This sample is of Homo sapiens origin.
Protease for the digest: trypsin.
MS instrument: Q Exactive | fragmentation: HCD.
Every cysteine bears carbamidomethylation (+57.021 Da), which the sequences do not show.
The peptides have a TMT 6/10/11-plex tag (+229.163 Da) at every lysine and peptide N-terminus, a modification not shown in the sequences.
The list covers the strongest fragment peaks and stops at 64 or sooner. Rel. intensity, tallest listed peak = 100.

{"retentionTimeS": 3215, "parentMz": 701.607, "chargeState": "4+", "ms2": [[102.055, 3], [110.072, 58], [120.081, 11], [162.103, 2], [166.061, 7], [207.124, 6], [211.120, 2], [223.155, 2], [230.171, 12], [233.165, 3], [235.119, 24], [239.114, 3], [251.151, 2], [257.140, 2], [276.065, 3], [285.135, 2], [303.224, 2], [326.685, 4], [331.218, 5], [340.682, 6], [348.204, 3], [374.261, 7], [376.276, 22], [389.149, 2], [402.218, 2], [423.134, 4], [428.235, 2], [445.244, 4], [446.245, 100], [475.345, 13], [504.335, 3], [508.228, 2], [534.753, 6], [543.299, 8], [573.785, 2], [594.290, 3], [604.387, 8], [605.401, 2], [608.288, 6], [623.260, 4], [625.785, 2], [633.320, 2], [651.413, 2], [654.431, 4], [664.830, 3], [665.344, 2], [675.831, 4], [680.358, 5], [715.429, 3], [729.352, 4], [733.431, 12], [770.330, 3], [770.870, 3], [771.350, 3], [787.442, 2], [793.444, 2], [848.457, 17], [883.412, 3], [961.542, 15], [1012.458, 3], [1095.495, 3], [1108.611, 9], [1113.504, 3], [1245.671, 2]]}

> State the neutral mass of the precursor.
2802.399 Da = 4 × (m/z − 1.00728).

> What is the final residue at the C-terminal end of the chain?
Lysine, i.e. K.

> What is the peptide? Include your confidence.
TDPHLCDFLETHFLDEEVK
Assignment confidence: 0.99

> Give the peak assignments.
m/z 376.276: y1 +K
m/z 475.345: y2 +V
m/z 604.387: y3 +E
m/z 733.431: y4 +E
m/z 848.457: y5 +D
m/z 961.542: y6 +L
m/z 1108.611: y7 +F
m/z 1245.671: y8 +H
m/z 331.218: b1 +T
m/z 446.245: b2 +D
m/z 543.299: b3 +P
m/z 680.358: b4 +H
m/z 340.682: b4^2+
m/z 793.444: b5 +L
m/z 534.753: b7^2+ +CD
m/z 608.288: b8^2+ +F
m/z 664.830: b9^2+ +L
m/z 729.352: b10^2+ +E
m/z 665.344: y9-NH3^2+
m/z 428.235: b2-H2O
m/z 770.870: b11-H2O^2+
m/z 303.224: a1
m/z 207.124: internal-PH-CO
m/z 211.120: internal-TH-CO
m/z 223.155: internal-HL-CO
m/z 235.119: internal-PH
m/z 239.114: internal-TH
m/z 251.151: internal-HL
m/z 257.140: internal-HF-CO
m/z 276.065: internal-CD
m/z 285.135: internal-HF
m/z 348.204: internal-PHL
m/z 389.149: internal-LCD
m/z 423.134: internal-CDF
m/z 623.260: internal-PHLCD
m/z 770.330: internal-PHLCDF
m/z 102.055: Imm-E
m/z 110.072: Imm-H
m/z 120.081: Imm-F
m/z 230.171: whole tag

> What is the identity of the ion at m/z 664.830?
Peak at m/z 664.830, assigned b9^2+: the first 9 residues (TDPHLCDFL), charge 2+.